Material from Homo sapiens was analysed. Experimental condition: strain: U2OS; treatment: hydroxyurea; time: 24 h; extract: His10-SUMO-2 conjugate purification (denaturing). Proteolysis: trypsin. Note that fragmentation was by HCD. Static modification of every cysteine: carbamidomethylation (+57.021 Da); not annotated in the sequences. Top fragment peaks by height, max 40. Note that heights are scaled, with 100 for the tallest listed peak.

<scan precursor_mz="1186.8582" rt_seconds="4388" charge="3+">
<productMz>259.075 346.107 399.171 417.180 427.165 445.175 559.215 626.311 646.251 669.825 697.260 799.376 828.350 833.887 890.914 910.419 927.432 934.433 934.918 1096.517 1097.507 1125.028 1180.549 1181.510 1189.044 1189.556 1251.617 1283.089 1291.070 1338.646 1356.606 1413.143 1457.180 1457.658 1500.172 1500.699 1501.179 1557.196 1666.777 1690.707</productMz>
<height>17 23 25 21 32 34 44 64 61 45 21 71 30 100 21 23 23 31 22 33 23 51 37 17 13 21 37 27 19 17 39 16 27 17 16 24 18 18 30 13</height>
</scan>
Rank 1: QM[Oxidation]SVNSSIMGMQGPNLSNPCASPQVQPMHSEAK
Conf.: 85%
Alternatives: n/a
Modified residues: oxidation on M2 | Mass error: -8.5 ppm | Matched intensity: 67% | Backbone bonds with an ion: 11 of 32 | Protein match: Cyclic AMP-responsive element-binding protein 5 (CREB5, Q02930) | Residues: 201-233 | Neutral mass: 3557.553 Da
Peak labels:
y(7) 799.376
y(8) 927.432
y(11) 1251.617
y(11)++ 626.311
y(12) 1338.646
y(12)++ 669.825
y(15) 1666.777
y(15)++ 833.887
y(16)++ 890.914
y(17)++ 934.433
y(20)++ 1096.517
y(21)++ 1125.028
y(22)++ 1189.044
y(24)++ 1283.089
y(8)-NH3 910.419
y(22)-NH3++ 1180.549
b(2)-NH3 259.075
b(3)-NH3 346.107
b(4)-NH3 445.175
b(5)-NH3 559.215
b(6)-NH3 646.251
y(22)++ M+1 1189.556